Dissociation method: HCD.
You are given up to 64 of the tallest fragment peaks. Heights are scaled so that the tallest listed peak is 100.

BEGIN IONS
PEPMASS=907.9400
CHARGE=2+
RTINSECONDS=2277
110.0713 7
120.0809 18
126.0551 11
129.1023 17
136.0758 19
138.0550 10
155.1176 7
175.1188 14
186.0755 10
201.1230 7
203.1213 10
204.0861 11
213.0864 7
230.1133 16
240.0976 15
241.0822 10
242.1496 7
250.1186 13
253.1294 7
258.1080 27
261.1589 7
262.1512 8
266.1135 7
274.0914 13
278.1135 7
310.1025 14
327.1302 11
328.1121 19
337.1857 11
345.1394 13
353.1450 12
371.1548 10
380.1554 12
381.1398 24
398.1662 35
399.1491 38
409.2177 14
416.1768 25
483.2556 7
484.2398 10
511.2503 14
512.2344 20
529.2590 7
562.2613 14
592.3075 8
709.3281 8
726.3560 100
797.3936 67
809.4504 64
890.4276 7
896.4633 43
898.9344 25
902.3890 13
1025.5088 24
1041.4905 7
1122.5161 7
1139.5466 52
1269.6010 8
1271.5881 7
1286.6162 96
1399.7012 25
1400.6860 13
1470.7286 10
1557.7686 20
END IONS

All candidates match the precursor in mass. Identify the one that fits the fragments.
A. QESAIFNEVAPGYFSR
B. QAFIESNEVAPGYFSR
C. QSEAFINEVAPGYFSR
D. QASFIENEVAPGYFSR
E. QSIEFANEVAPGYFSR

QESAIFNEVAPGYFSR, listed as A. Ion matches (b and y): 16 for A, 8 for B, 12 for C, 8 for D and 8 for E.

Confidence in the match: very strong, 99%
Assignments:
175.1188: y1
262.1512: y2
409.2177: y3
726.3560: y6
797.3936: y7
896.4633: y8
1025.5088: y9
1139.5466: y10
1286.6162: y11
1399.7012: y12
1470.7286: y13
1557.7686: y14
258.1080: b2
345.1394: b3
416.1768: b4
529.2590: b5
709.3281: y6-17
1122.5161: y10-17
240.0976: b2-18
241.0822: b2-17
327.1302: b3-18
328.1121: b3-17
398.1662: b4-18
399.1491: b4-17
511.2503: b5-18
512.2344: b5-17
902.3890: b8-17
230.1133: a2
898.9344: p-18^2
261.1589: int IF
120.0809: F immonium
136.0758: Y immonium